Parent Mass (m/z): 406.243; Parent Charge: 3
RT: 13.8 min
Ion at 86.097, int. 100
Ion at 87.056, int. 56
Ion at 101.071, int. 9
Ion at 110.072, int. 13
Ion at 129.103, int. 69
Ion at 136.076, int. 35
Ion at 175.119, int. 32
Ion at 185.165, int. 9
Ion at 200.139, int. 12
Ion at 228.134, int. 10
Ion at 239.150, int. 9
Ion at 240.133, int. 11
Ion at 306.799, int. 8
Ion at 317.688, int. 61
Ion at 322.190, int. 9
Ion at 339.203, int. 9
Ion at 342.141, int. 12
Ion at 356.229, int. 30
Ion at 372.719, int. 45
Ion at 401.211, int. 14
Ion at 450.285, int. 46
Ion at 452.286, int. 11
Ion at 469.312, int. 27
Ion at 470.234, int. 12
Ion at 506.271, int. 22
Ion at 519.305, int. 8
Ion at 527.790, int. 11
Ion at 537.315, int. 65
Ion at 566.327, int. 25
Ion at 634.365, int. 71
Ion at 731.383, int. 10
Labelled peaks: 450.285 (y3), 537.315 (y4), 634.365 (y5), 317.688 (y5^2+), 356.229 (b3), 469.312 (b4), 129.103 (y1-H2O), 519.305 (y4-H2O), 731.383 (y6-NH3), 239.150 (b2-H2O), 240.133 (b2-NH3), 339.203 (b3-NH3), 452.286 (b4-NH3), 566.327 (b5-NH3), 200.139 (QV-CO internal), 228.134 (QV internal), 86.097 (Imm-L/I), 87.056 (Imm-N), 101.071 (Imm-Q)
ID: KQVLNPSFRK
Confidence: 0.99
Runners-up: none found
Modifications: none | Elemental formula: C55H93N17O14 | Theoretical neutral mass: 1215.7088 Da | Intensity explained: 74% | Bond coverage: 5 of 9 | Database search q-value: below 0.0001 | Protein match: Large ribosomal subunit assembly factor BipA (bipA, A0A0H3C6J8) | Protein's organism: Caulobacter vibrioides | Precursor neutral mass: 1215.707 Da | Residues the ladder does not order: K1-V3, F8-K10

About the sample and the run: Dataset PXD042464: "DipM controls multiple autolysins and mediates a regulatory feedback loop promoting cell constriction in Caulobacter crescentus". In terms of species, the sample is from Caulobacter vibrioides. Sample conditions: strain: NA1000 derivative; material: cells; extract: anti-FLAG co-immunoprecipitation after formaldehyde crosslinking. Digest: trypsin. Measured on Q Exactive Plus (HCD).